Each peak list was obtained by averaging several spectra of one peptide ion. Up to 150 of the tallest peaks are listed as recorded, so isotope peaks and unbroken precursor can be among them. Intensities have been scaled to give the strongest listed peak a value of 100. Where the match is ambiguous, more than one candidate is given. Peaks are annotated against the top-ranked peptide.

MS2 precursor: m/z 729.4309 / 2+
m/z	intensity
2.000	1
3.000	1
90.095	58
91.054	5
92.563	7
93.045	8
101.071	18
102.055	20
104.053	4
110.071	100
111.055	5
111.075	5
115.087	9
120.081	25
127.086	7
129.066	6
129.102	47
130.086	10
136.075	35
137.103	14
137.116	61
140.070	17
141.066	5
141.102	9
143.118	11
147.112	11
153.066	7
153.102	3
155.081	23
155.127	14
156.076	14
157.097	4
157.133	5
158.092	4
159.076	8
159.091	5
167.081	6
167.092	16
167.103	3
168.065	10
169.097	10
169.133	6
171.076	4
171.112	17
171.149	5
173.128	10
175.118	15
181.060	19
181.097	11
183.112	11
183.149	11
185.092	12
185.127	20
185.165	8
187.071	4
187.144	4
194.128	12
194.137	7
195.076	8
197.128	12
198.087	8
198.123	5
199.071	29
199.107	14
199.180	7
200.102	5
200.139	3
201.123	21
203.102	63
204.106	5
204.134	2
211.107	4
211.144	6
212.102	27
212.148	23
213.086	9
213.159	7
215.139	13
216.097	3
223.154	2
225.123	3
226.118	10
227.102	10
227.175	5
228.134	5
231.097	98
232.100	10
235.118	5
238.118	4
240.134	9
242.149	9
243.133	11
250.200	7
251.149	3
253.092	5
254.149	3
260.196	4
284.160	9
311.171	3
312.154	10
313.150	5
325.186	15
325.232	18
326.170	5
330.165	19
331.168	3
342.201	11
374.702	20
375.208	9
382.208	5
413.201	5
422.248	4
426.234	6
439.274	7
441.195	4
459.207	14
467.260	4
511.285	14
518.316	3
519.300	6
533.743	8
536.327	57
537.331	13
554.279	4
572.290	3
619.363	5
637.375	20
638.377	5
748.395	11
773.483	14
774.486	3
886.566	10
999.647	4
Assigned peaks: [(155.13, "y1 +K(+8)"), (212.15, "y2 +G"), (325.23, "y3 +L"), (439.27, "y4 +N"), (536.33, "y5 +P"), (637.38, "y6 +T"), (773.48, "y7 +K(+8)"), (886.57, "y8 +L"), (999.65, "y9 +L"), (231.10, "b2 +TE"), (330.17, "b3 +V"), (459.21, "b4 +E"), (572.29, "b5 +L"), (137.12, "y1-H2O"), (194.14, "y2-H2O"), (422.25, "y4-NH3"), (519.30, "y5-NH3"), (619.36, "y6-H2O"), (213.09, "b2-H2O"), (312.15, "b3-H2O"), (441.20, "b4-H2O"), (554.28, "b5-H2O"), (203.10, "a2"), (313.15, "int TPN"), (325.19, "int PNL"), (342.20, "int VEL"), (382.21, "int PNLG"), (426.23, "int TPNL"), (102.06, "immonium E"), (204.11, "a2 isotope"), (232.10, "b2 isotope"), (331.17, "b3 isotope"), (537.33, "y5 isotope"), (638.38, "y6 isotope"), (774.49, "y7 isotope")]
Ranking:
1) TEVELLK(+8)TPNLGK(+8), almost certain, 99%
PTMs: a heavy SILAC label on K7 and a heavy SILAC label on K13; Theoretical neutral mass: 1456.8472 Da; Share of listed intensity explained: 35%; Protein match: DNA-directed RNA polymerase subunit alpha (rpoA, P0A7Z4); Protein's organism: Escherichia coli

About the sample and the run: The origin of the sample is Escherichia coli. Fragmentation was done with HCD.